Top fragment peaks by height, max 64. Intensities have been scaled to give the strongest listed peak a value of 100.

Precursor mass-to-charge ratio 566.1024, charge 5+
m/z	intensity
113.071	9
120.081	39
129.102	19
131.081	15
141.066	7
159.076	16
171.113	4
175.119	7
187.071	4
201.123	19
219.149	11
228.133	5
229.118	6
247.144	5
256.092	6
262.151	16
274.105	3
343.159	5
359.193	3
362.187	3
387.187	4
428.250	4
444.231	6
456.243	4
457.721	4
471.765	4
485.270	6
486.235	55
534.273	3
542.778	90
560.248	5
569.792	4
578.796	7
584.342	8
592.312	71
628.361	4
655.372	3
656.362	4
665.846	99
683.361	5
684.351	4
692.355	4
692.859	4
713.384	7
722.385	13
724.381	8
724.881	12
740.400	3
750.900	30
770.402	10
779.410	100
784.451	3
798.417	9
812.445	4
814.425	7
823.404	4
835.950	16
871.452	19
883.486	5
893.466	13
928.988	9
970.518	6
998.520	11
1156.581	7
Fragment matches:
y1: 175.12
y2: 262.15
y5: 684.35
y7²⁺: 457.72
y8²⁺: 486.24
y9²⁺: 542.78
y9³⁺: 362.19
y10²⁺: 592.31
y11²⁺: 665.85
y11³⁺: 444.23
y12²⁺: 722.39
y13²⁺: 750.90
y14²⁺: 779.41
y15²⁺: 835.95
y16²⁺: 893.47
y17²⁺: 928.99
b2: 159.08
b3: 274.11
b4: 387.19
b6: 628.36
b8: 814.43
b9: 871.45
b10: 970.52
b12: 1156.58
b12²⁺: 578.80
b15²⁺: 692.36
y12-H2O²⁺: 713.38
y14-H2O²⁺: 770.40
y19-NH3²⁺: 998.52
b2-H2O: 141.07
b3-H2O: 256.09
b12-H2O²⁺: 569.79
b15-H2O²⁺: 683.36
a2: 131.08
a4: 359.19
internal LG: 171.11
internal GE: 187.07
internal DI-CO: 201.12
internal FV-CO: 219.15
internal GVA: 228.13
internal DI: 229.12
internal FV: 247.14
internal GEGV: 343.16
internal KLGE: 428.25
F immonium: 120.08
b15²⁺ isotope: 692.86
Candidates:
  GTDIKLGEGVADLGGLFVLGTERHESR | 99%
PTMs: none | Monoisotopic mass: 2825.4672 Da | Error: +3.0 ppm | Matched intensity: 87% | Bonds covered: 20 of 26 | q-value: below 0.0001 | Organism: Akkermansia muciniphila | Stretches of unproven order: G1-T2, K5-L6, G7-E8, T21-E22, R23-E25

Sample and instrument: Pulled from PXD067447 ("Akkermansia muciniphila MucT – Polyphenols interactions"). The sample comes from Akkermansia muciniphila ATCC BAA-835. Sample details: strain: MucT (ATCC BAA-835); material: cells; medium: basal medium; treatment: vehicle control; time: 21 h. Protein cleavage by trypsin. The mass spectrometer used was Orbitrap Exploris 480, with HCD as the fragmentation method.